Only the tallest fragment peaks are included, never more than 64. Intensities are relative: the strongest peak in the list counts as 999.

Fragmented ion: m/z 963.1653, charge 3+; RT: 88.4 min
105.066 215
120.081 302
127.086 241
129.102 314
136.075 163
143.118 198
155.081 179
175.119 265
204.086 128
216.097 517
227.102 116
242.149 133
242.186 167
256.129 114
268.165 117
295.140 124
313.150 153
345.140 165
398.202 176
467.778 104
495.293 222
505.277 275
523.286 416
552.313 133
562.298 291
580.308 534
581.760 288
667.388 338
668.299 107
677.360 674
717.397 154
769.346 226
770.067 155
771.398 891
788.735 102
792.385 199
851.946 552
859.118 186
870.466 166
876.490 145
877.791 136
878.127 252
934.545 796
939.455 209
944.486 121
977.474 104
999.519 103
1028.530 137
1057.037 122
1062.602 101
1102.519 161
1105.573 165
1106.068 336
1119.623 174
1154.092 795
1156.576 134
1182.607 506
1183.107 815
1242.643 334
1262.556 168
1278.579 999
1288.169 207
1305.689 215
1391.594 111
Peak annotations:
y1+	175.12
y7+	667.39
y10+	934.55
y10++	467.78
y12+	1062.60
y13+	1119.62
y15+	1305.69
y16++	717.40
y19++	851.95
y21++	944.49
y23++	1028.53
y24++	1057.04
y25++	1105.57
y26++	1154.09
y27++	1182.61
y30+++	877.79
b2+	155.08
b3+	256.13
b4+	313.15
b6+	523.29
b7+	580.31
b8+	677.36
b12+	999.52
b4-H2O+	295.14
b6-H2O+	505.28
b7-H2O+	562.30
a2+	127.09
a6+	495.29
a7+	552.31
GIA internal	242.15
GPI internal	268.17
PGDK internal	398.20
y30+++ M+1	878.13
y25++ M+1	1106.07
y27++ M+1	1183.11
Candidates, best first:
1. GPTGPIGPPGPAGQPGDKGEGGAPGLPGIAGPR as its M+1 isotope (fairly confident, 90%)
Mods: none; Calculated monoisotopic mass: 2885.4784 Da; Intensity explained: 58%; Cleavages seen: 17 of 32; Source protein: Collagen alpha-1(III) chain (COL3A1, P02461); Neutral mass: 2886.474 Da (M+1 peak)

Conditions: Taxonomy: Homo sapiens. enzyme=trypsin. Fragmentation used: HCD.